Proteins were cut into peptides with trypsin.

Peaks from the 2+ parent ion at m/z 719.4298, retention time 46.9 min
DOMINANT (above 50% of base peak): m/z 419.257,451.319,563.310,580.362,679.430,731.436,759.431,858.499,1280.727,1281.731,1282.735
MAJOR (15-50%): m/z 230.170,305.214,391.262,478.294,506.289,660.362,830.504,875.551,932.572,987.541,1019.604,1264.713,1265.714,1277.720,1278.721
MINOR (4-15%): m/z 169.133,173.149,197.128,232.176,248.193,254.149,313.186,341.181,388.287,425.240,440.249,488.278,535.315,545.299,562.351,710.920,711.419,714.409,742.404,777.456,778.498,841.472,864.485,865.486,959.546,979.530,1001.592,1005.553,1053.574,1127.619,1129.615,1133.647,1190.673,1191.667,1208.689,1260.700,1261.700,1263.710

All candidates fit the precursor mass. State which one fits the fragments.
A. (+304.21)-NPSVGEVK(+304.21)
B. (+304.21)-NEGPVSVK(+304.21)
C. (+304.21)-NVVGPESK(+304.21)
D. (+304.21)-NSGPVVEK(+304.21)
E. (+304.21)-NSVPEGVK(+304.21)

(+304.21)-NSGPVVEK(+304.21), candidate D.

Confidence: very strong, 99%
Annotation: {"451.319": "y1", "580.362": "y2", "679.430": "y3", "778.498": "y4", "875.551": "y5", "932.572": "y6", "1019.604": "y7", "419.257": "b1", "506.289": "b2", "563.310": "b3", "660.362": "b4", "759.431": "b5", "858.499": "b6", "987.541": "b7", "562.351": "y2-H2O", "1001.592": "y7-H2O", "488.278": "b2-H2O", "545.299": "b3-H2O", "742.404": "b5-NH3", "841.472": "b6-NH3", "391.262": "a1", "478.294": "a2", "535.315": "a3", "731.436": "a5", "830.504": "a6", "959.546": "a7", "710.920": "precursor-NH3++", "169.133": "PV-CO internal", "197.128": "PV internal", "254.149": "GPV internal", "341.181": "SGPV internal", "425.240": "PVVE internal", "305.214": "cleaved tag", "711.419": "precursor-NH3++ iso1"}